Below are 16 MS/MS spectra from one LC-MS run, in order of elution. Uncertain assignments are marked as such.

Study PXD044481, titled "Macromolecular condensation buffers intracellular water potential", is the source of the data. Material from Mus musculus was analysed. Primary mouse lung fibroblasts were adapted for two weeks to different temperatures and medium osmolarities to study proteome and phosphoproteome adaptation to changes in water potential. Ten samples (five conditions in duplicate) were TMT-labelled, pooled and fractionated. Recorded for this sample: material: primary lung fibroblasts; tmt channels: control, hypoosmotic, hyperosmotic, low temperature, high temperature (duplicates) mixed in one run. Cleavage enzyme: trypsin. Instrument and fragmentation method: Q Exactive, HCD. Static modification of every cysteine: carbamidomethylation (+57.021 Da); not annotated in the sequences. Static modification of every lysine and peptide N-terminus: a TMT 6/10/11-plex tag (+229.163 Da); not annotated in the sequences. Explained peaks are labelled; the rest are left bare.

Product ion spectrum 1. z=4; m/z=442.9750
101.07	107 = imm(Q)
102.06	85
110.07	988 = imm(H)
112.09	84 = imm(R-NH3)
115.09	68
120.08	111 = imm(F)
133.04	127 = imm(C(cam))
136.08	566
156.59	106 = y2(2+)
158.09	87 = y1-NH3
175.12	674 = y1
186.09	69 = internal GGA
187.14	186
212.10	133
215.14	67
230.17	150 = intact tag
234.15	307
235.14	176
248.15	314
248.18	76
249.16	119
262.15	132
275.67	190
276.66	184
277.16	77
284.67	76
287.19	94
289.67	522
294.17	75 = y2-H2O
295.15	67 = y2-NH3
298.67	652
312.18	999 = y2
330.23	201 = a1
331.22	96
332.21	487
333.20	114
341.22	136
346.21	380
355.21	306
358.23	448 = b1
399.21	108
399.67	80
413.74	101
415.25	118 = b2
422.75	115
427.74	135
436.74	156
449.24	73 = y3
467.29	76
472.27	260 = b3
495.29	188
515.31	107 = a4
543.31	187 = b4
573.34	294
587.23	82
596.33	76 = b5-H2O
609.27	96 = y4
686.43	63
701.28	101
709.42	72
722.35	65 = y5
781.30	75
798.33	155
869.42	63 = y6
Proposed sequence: QGGAATGQFLCHHR, probability 99%
Elemental formula: C72[13C]4H118N25[15N]O21S | Monoisotopic mass: 1767.8790 Da | Share of listed intensity explained: 42% | Cleavages seen: 10 of 13 | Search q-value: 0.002

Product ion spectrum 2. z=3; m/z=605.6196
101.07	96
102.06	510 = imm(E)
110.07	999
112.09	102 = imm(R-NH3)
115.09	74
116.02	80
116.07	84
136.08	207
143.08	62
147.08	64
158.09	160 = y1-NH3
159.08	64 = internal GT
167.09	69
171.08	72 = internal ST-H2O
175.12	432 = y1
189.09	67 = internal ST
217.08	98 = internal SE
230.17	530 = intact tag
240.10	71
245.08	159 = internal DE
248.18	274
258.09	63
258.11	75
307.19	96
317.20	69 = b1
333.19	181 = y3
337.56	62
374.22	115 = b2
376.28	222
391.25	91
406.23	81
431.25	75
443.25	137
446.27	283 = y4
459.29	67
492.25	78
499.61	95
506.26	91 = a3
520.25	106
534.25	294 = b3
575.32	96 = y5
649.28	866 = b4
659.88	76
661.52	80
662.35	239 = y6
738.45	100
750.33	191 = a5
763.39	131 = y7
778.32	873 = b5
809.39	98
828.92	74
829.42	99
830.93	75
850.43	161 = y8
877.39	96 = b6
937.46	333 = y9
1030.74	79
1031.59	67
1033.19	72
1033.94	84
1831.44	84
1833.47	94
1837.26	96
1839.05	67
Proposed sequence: SGCDEVSSTSELGTR isolated at M+1, probability 99%
Elemental formula: C68[13C]4H121N20[15N]O31S | Monoisotopic mass: 1812.8363 Da | Share of listed intensity explained: 58% | Cleavages seen: 13 of 14 | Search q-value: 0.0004

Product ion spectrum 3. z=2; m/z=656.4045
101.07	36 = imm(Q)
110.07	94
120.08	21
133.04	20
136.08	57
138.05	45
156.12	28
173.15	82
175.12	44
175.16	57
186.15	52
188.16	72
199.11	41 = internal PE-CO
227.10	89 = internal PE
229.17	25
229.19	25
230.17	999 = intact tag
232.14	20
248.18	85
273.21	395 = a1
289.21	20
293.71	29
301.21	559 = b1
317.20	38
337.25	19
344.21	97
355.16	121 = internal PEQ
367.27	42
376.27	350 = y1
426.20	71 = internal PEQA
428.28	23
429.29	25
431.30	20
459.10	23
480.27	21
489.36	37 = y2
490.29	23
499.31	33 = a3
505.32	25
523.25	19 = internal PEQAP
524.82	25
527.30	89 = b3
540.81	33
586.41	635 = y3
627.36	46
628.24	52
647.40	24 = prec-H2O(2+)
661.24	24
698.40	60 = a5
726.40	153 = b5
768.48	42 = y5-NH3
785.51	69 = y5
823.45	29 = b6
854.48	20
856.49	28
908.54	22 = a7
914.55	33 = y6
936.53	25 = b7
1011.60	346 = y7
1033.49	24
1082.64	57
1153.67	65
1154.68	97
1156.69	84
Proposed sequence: APEQAPLK, probability 99%
Elemental formula: C54[13C]8H104N12[15N]2O16 | Monoisotopic mass: 1310.7964 Da | Share of listed intensity explained: 72% | Cleavages seen: 6 of 7 | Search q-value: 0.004

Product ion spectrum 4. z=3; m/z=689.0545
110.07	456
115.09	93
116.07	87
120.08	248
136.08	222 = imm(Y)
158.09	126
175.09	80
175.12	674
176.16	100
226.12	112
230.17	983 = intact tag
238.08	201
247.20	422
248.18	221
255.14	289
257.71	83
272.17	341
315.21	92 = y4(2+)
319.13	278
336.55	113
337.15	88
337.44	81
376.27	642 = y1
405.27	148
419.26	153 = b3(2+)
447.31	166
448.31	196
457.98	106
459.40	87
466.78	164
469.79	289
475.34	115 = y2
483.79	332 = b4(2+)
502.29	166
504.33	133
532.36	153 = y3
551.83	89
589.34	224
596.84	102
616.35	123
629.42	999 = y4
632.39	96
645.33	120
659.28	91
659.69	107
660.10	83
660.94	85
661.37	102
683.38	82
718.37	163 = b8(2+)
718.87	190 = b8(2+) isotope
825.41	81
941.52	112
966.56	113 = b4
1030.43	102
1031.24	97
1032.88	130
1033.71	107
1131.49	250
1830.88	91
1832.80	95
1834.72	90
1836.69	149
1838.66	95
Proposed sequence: KSYEPQEDPGVK isolated at M+1, probability 70%; alternatively KSYEPQ[Deamidated]EDPGVK, probability 20%
The extra dalton could be deamidation or an isotope peak.

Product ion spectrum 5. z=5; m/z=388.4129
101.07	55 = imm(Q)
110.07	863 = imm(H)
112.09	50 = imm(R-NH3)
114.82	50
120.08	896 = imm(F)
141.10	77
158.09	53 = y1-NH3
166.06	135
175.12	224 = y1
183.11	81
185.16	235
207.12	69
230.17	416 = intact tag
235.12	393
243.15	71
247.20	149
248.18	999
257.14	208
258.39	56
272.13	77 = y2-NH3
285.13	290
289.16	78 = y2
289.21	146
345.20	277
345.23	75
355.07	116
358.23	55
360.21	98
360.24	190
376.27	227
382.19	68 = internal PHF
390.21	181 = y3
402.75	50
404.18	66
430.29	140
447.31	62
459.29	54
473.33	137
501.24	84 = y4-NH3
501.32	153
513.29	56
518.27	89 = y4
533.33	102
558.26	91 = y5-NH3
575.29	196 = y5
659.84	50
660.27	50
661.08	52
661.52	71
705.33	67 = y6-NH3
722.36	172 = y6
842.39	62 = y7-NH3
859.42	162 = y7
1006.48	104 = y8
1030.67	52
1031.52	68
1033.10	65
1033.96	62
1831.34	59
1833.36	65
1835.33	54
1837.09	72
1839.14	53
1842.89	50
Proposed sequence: VLSAPPHFHFGQTNR isolated at M+1, probability 99%
Elemental formula: C86[13C]4H134N25[15N]O22 | Monoisotopic mass: 1936.0271 Da | Share of listed intensity explained: 41% | Cleavages seen: 8 of 14 | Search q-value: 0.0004

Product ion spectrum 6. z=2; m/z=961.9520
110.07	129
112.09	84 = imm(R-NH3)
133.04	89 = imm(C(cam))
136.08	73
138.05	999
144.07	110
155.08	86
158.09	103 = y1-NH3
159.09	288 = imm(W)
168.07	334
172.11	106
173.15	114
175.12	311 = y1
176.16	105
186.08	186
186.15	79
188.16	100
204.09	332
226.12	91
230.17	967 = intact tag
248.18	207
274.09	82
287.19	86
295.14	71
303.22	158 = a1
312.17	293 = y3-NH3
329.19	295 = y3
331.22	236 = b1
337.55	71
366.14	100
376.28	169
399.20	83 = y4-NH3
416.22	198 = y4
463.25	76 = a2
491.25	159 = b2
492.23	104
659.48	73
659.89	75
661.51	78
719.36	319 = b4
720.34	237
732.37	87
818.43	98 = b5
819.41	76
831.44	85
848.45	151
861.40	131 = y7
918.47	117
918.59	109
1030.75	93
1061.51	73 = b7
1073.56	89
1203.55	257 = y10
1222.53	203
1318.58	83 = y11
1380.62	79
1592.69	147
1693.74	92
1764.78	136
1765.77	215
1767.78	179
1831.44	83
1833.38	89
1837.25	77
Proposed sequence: TCIDVNECWVSPGR isolated at M+1, probability 80%

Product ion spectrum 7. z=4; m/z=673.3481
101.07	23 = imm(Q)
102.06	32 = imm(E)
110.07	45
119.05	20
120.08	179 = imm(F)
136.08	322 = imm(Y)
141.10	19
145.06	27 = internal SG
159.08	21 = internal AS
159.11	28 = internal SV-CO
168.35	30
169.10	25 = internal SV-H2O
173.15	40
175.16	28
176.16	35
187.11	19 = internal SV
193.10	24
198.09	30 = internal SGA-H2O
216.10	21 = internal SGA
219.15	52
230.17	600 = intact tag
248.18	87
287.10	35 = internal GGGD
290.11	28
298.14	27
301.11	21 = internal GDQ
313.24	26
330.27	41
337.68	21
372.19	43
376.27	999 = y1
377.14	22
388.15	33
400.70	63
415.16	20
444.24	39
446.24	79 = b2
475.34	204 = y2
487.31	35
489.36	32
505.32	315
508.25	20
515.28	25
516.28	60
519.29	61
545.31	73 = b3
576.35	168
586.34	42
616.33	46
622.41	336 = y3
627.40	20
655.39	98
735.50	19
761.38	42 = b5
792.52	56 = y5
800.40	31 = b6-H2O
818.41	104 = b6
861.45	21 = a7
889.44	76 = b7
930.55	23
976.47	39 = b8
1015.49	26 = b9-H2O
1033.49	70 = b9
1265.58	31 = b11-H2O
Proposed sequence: TDVESGASGYSVTGGGDQGIFVK isolated at M+1, probability 99%
Elemental formula: C111[13C]8H187N27[15N]2O41 | Monoisotopic mass: 2688.3648 Da | Share of listed intensity explained: 68% | Cleavages seen: 11 of 22 | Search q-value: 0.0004

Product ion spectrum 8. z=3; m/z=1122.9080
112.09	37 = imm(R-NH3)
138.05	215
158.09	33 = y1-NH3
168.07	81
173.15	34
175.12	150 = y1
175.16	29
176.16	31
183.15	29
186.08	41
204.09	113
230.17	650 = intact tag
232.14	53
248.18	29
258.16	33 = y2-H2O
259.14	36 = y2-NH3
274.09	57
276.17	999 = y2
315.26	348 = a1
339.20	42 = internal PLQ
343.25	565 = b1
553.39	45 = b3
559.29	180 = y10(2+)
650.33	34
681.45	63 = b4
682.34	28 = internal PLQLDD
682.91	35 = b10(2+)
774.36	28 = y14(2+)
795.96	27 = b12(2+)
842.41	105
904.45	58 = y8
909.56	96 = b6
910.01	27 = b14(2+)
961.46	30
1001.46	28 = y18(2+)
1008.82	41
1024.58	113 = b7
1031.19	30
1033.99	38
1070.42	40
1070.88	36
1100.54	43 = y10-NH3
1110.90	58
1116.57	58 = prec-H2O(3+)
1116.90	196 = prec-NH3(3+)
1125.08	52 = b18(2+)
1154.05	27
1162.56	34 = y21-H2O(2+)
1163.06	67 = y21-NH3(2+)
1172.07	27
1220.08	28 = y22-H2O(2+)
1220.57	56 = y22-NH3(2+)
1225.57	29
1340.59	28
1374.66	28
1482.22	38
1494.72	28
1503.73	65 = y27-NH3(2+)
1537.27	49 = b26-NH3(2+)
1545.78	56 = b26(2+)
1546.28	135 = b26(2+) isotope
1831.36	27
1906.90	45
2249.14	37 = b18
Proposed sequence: LPLQLDDAIRPEVEGEEDGRATVNQDTR isolated at M+1, probability 90%
Elemental formula: C138[13C]4H234N41[15N]O52 | Monoisotopic mass: 3364.7062 Da | Share of listed intensity explained: 76% | Cleavages seen: 12 of 27 | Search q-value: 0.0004

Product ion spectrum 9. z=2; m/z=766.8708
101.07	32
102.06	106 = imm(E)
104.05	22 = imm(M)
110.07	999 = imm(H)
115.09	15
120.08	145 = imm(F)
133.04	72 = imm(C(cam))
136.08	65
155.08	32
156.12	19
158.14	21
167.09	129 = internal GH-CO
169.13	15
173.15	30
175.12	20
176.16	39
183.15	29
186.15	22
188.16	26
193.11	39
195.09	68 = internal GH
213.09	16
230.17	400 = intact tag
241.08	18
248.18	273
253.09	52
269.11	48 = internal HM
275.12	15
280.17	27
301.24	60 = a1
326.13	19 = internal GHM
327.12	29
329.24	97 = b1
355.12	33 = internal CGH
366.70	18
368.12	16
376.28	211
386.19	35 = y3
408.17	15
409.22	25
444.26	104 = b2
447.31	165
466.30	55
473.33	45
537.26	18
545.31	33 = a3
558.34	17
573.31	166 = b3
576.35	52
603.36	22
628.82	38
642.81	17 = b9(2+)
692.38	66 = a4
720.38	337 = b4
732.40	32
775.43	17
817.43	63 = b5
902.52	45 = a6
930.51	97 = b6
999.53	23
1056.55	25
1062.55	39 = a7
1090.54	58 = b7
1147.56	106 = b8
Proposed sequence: VDEFPLCGHMV, probability 99%
Elemental formula: C65[13C]4H106N15[15N]O19S2 | Monoisotopic mass: 1531.7366 Da | Share of listed intensity explained: 67% | Cleavages seen: 9 of 10 | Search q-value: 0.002

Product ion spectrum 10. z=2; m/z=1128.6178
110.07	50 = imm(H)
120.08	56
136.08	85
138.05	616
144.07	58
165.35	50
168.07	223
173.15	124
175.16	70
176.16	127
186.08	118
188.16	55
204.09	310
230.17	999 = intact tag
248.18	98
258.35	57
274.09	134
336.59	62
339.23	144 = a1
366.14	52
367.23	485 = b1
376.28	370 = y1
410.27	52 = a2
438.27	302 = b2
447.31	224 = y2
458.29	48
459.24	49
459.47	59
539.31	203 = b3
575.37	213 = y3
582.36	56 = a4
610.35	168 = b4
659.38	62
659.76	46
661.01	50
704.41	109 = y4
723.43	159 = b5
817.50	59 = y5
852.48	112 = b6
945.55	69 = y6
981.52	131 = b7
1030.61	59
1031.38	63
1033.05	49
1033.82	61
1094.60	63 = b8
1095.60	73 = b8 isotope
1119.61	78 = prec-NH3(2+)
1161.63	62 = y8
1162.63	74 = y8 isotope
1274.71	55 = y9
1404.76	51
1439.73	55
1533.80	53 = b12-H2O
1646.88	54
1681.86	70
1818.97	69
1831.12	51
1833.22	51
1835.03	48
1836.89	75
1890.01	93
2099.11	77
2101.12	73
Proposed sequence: HATALEELSEQLEQAK isolated at M+1, probability 99%
Elemental formula: C92[13C]8H165N23[15N]2O33 | Monoisotopic mass: 2254.2211 Da | Share of listed intensity explained: 55% | Cleavages seen: 14 of 15 | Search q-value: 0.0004

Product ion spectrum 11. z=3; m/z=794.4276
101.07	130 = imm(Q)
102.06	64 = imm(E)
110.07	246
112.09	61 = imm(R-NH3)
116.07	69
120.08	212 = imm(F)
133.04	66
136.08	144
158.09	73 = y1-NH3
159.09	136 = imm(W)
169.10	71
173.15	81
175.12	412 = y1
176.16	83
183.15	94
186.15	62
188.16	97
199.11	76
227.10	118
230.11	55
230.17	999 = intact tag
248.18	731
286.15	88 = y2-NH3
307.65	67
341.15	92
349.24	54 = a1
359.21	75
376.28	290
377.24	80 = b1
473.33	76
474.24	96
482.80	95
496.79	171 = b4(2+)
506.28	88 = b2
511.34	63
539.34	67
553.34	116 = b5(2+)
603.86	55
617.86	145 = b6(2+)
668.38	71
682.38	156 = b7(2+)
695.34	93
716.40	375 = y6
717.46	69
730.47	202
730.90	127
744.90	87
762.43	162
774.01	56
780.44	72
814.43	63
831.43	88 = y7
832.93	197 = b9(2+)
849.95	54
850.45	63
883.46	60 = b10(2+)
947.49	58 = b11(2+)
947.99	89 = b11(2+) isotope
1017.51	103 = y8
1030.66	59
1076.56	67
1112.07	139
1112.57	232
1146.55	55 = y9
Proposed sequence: FEKELEEWDTQLAQR isolated at M+1, probability 90%
Elemental formula: C101[13C]8H168N24[15N]2O33 | Monoisotopic mass: 2379.2476 Da | Share of listed intensity explained: 47% | Cleavages seen: 11 of 14 | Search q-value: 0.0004

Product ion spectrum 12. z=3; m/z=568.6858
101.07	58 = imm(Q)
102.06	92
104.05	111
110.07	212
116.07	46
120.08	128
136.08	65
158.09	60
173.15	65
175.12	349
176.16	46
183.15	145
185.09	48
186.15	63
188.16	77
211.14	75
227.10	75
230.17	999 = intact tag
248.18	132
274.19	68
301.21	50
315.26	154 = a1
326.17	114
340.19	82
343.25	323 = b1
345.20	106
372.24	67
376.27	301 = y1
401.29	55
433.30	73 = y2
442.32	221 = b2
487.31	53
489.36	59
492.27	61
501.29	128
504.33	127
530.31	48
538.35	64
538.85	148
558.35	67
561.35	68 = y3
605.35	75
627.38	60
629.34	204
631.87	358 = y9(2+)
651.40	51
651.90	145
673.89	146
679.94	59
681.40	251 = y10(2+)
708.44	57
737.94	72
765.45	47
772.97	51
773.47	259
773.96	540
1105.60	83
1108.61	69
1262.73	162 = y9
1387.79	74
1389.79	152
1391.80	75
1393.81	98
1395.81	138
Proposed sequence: IVPNILLEQGK with a sodium ion in place of a proton (+21.982 Da) (unlocalised), probability 90%

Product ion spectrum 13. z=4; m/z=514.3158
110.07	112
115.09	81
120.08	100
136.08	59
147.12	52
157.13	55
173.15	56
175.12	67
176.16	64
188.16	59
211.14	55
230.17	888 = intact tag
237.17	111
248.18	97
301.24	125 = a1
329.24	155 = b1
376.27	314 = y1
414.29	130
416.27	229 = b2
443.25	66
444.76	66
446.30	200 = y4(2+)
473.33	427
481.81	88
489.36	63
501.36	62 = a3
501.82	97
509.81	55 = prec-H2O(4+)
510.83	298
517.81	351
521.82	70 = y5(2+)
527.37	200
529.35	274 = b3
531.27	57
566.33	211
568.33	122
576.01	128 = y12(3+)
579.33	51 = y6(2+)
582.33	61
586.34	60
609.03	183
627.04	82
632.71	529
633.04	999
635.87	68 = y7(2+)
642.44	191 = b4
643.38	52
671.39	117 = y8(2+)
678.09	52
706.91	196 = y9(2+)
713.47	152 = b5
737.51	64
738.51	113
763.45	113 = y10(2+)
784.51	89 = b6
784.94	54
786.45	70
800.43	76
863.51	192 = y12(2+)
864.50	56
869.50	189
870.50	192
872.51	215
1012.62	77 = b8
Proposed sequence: VSILAAIDEASKK and a sodium ion in place of a proton (+21.982 Da), position not fixed by the fragments, probability 90%

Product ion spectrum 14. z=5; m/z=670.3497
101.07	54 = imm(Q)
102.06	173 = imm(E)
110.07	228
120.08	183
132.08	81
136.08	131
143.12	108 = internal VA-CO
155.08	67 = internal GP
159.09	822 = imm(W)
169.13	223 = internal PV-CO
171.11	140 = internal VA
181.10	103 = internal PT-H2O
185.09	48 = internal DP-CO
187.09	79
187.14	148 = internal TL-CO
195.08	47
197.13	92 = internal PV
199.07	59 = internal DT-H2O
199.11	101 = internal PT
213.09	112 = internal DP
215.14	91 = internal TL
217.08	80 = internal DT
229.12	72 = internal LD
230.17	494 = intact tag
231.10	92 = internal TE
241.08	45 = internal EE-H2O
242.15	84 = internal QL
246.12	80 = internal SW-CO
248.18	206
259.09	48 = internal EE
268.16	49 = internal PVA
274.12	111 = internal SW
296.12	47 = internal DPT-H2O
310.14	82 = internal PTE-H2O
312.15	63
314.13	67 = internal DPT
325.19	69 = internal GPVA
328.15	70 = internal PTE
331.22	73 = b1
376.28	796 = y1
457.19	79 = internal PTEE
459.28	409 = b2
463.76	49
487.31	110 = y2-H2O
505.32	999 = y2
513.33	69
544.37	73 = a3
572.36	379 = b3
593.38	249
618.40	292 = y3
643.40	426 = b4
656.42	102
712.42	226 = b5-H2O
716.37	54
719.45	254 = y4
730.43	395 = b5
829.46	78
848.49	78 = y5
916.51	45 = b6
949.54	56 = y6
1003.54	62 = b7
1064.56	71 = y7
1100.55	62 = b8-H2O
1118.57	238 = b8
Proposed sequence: TQLASWSDPTEETGPVAGILDTETLEK isolated at M+1, probability 99%
Elemental formula: C141[13C]8H238N32[15N]2O52 | Monoisotopic mass: 3345.7233 Da | Share of listed intensity explained: 85% | Cleavages seen: 15 of 26 | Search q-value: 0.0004

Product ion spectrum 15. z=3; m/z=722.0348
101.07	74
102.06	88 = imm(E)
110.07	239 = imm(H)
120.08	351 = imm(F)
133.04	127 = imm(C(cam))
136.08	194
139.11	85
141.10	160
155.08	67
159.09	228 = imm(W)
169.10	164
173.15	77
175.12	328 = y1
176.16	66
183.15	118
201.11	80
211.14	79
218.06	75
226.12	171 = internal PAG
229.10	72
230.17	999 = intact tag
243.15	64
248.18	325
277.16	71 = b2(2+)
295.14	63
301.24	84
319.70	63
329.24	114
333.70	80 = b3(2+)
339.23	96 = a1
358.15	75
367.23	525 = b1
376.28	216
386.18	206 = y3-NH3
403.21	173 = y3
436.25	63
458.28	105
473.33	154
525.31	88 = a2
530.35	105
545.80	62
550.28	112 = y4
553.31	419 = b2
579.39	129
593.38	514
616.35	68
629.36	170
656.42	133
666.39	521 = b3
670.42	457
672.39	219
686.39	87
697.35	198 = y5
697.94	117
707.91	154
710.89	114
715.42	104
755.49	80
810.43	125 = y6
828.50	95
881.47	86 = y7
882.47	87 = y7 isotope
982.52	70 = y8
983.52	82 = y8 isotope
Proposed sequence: HWLPAGCETAIFFPMR isolated at M+2, probability 99%
Elemental formula: C98[13C]4H149N24[15N]O23S2 | Monoisotopic mass: 2161.0804 Da | Share of listed intensity explained: 51% | Cleavages seen: 10 of 15 | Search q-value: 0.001

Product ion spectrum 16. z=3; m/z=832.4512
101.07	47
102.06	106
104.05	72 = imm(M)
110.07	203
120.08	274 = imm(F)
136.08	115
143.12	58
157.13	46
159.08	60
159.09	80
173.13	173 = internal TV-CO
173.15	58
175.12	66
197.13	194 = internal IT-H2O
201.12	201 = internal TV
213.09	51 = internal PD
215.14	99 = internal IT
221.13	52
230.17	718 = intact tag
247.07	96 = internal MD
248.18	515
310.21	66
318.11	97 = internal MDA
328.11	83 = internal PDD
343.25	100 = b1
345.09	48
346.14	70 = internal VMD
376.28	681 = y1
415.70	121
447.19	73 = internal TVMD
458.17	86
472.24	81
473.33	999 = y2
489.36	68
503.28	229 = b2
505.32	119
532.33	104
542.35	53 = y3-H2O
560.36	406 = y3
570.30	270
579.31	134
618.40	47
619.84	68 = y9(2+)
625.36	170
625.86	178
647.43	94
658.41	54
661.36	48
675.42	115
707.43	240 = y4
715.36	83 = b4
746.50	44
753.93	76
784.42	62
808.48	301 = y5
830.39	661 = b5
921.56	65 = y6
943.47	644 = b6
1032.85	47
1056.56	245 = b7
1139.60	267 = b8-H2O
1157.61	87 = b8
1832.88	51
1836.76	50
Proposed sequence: LCPDDLITVMDAITFSPK isolated at M+1, probability 99%
Elemental formula: C106[13C]8H186N22[15N]2O33S2 | Monoisotopic mass: 2493.3265 Da | Share of listed intensity explained: 67% | Cleavages seen: 14 of 17 | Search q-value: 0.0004